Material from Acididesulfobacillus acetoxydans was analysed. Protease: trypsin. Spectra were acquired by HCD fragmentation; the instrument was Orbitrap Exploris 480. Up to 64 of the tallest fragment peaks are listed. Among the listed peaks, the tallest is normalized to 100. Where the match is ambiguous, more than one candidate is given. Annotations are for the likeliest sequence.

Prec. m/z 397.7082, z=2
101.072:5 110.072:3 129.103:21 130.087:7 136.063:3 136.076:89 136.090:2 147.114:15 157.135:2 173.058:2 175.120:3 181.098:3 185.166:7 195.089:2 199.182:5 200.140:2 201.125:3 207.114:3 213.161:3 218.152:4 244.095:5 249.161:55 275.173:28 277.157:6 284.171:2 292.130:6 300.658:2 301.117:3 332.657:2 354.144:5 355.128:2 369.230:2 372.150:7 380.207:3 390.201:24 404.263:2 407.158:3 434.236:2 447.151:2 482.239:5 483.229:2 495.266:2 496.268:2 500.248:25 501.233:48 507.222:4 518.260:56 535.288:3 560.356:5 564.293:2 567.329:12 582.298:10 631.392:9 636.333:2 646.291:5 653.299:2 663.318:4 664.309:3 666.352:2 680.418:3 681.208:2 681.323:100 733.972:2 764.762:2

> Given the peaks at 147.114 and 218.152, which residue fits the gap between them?
Delta = 71.038; match: alanine (A) (residue mass 71.037).

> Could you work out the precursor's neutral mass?
That works out to 793.402 Da: (m/z − 1.00728) × 2.

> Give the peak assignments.
  147.114 y1
  218.152 y2
  275.173 y3
  390.201 y4
  518.260 y5
  681.323 y6
  277.157 b2
  129.103 y1-H2O
  130.087 y1-NH3
  200.140 y2-H2O
  201.125 y2-NH3
  500.248 y5-H2O
  501.233 y5-NH3
  663.318 y6-H2O
  332.657 y6-NH3^2+
  249.161 a2
  173.058 int. DG
  244.095 int. QD
  292.130 int. YQ
  301.117 int. QDG
  407.158 int. YQD
  101.072 Imm-Q
  136.076 Imm-Y

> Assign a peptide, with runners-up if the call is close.
LYQDGAK (very strong, 99%)